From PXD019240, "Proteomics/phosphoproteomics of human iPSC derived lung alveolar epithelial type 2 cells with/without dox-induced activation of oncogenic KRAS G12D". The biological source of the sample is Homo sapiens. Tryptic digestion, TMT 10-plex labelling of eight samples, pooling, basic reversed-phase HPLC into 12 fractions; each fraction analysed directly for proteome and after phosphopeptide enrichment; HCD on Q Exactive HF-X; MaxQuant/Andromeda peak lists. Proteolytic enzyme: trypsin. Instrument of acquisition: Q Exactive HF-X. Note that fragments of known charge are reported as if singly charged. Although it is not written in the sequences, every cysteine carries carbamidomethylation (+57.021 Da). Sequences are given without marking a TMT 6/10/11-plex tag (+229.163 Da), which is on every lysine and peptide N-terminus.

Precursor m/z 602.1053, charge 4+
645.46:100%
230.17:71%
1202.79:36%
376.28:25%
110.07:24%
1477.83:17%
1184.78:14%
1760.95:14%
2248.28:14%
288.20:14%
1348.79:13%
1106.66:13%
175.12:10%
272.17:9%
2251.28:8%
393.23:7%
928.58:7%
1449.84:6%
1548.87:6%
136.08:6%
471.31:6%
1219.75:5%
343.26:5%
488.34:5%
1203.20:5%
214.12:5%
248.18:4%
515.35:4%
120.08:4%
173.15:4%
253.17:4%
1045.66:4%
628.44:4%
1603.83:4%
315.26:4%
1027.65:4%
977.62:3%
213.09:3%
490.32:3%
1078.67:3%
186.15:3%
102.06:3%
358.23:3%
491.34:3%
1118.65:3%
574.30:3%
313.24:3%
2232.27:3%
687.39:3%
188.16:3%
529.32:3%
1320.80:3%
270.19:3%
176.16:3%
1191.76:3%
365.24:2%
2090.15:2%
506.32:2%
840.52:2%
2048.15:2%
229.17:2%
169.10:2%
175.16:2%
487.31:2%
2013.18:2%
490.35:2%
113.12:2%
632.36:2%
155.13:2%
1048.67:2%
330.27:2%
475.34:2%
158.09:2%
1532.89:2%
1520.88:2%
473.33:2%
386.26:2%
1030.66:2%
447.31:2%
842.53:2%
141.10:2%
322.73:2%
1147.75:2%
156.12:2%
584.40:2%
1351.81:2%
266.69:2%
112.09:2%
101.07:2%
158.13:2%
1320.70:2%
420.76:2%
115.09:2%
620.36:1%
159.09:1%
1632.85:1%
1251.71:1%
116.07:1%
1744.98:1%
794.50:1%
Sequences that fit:
* YLNKEIEEAPDIRK: 0.99
Monoisotopic mass: 2404.3934 Da
Intensity explained: 54%
Bonds covered: 12 of 13
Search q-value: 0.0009
Species: Homo sapiens
Observed mass: 2404.392 Da
Residues the ladder does not order: P10-D11
Fragment assignments: 376.28 [y(1)] | 266.69 [y(2)^2] | 645.46 [y(3)] | 928.58 [y(6)] | 529.32 [y(7)^2] | 2013.18 [y(13)] | 393.23 [b(1)] | 506.32 [b(2)] | 620.36 [b(3)] | 977.62 [b(4)] | 1106.66 [b(5)] | 1219.75 [b(6)] | 1348.79 [b(7)] | 1477.83 [b(8)] | 1548.87 [b(9)] | 1760.95 [b(11)] | 515.35 [y(2)-17] | 628.44 [y(3)-17] | 840.52 [y(5)-17] | 420.76 [y(5)-17^2] | 365.24 [a(1)] | 1078.67 [a(5)] | 1191.76 [a(6)] | 1320.80 [a(7)] | 1449.84 [a(8)] | 1520.88 [a(9)] | 1203.20 [precursor^2] | 102.06 [Imm-E] | 112.09 [Imm-R-17] | 136.08 [Imm-Y] | 230.17 [tag ion]